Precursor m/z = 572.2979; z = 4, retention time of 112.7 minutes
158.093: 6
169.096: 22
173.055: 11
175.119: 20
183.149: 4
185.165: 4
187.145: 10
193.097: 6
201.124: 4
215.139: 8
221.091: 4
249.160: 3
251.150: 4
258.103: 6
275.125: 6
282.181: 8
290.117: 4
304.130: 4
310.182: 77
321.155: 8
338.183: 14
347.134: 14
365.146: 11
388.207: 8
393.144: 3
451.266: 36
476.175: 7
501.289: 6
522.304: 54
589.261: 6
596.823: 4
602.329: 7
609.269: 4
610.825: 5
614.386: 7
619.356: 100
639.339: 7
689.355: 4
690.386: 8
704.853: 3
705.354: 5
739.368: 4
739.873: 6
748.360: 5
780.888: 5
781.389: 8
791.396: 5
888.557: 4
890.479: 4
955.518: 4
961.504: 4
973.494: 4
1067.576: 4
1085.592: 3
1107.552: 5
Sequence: GDGYTILIHHIGMSTAPALYR
P(correct): 0.99
Modifications: none | Chemical formula: C103H160N28O29S | Mass error: -0.1 ppm | Intensity explained: 81% | Cleavages seen: 12 of 20 | From protein: Extra-cytoplasmic Solute Receptor (bug, Q1LS60) | Precursor neutral mass: 2285.162 Da
Ions assigned:
158.093: 6 <y1-NH3>
169.096: 22 <internal-AP>
173.055: 11 <b2>
175.119: 20 <y1>
183.149: 4 <n/a>
185.165: 4 <n/a>
187.145: 10 <internal-TI-CO>
193.097: 6 <internal-GY-CO>
201.124: 4 <n/a>
215.139: 8 <internal-TI>
221.091: 4 <internal-GY>
249.160: 3 <n/a>
251.150: 4 <internal-IH>
258.103: 6 <n/a>
275.125: 6 <internal-HH>
282.181: 8 <internal-PAL>
290.117: 4 <n/a>
304.130: 4 <n/a>
310.182: 77 <y5^2>
321.155: 8 <y2-NH3>
338.183: 14 <y2>
347.134: 14 <n/a>
365.146: 11 <a4>
388.207: 8 <internal-IHH>
393.144: 3 <b4>
451.266: 36 <y3>
476.175: 7 <b5-H2O>
501.289: 6 <internal-LIHH>
522.304: 54 <y4>
589.261: 6 <b6-H2O>
596.823: 4 <n/a>
602.329: 7 <y5-NH3>
609.269: 4 <n/a>
610.825: 5 <b11^2>
614.386: 7 <n/a>
619.356: 100 <y5>
639.339: 7 <b12^2>
689.355: 4 <n/a>
690.386: 8 <y6>
704.853: 3 <b13^2>
705.354: 5 <b13^2 isotope>
739.368: 4 <b14-H2O^2>
739.873: 6 <b14-H2O^2 isotope>
748.360: 5 <n/a>
780.888: 5 <n/a>
781.389: 8 <n/a>
791.396: 5 <n/a>
888.557: 4 <n/a>
890.479: 4 <n/a>
955.518: 4 <n/a>
961.504: 4 <n/a>
973.494: 4 <n/a>
1067.576: 4 <n/a>
1085.592: 3 <n/a>
1107.552: 5 <b10>

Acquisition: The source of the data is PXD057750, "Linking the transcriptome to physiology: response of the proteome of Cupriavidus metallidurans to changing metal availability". The sample analysed here came from Cupriavidus metallidurans CH34. Sample conditions: medium: Tris-buffered mineral salt medium with sodium gluconate. Digestion protease: trypsin. Fragmentation was carried out by HCD, with Orbitrap Exploris 480 as the instrument.